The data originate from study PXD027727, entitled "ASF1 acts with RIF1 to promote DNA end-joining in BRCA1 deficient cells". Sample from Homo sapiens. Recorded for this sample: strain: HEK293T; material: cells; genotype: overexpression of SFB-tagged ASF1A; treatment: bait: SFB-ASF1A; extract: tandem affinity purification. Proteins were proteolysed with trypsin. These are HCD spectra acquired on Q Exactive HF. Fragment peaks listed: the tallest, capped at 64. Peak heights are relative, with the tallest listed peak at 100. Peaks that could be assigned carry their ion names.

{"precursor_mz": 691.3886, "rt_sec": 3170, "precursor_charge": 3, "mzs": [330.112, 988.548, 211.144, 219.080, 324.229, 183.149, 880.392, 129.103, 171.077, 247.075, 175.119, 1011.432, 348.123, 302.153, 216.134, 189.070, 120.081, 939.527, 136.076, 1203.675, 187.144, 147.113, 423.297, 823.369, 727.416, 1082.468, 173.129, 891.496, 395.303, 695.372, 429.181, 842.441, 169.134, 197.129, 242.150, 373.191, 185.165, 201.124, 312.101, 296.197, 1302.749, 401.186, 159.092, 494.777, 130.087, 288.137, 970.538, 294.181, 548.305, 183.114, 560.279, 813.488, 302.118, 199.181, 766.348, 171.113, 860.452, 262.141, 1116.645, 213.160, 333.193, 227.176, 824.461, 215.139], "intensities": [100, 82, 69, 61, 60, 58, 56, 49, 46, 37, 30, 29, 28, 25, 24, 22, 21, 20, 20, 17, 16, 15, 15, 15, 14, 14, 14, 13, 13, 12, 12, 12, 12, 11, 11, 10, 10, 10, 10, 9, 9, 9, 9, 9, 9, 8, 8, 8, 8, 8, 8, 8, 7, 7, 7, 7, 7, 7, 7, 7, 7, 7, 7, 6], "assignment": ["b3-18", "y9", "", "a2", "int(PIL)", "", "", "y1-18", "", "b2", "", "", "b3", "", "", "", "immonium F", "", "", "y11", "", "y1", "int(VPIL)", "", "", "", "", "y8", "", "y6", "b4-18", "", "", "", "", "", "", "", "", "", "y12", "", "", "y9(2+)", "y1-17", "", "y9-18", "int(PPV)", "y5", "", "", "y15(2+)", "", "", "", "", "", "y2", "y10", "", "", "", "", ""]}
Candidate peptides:
  DMTVPILVSKPPVFTGKDK, 99%
Mods: none
Formula: C95H158N22O27S
Calculated monoisotopic mass: 2071.1387 Da
Precursor mass error: +2.5 ppm
Matched intensity: 46%
Bonds covered: 12 of 18
Organism: Homo sapiens
Precursor neutral mass: 2071.144 Da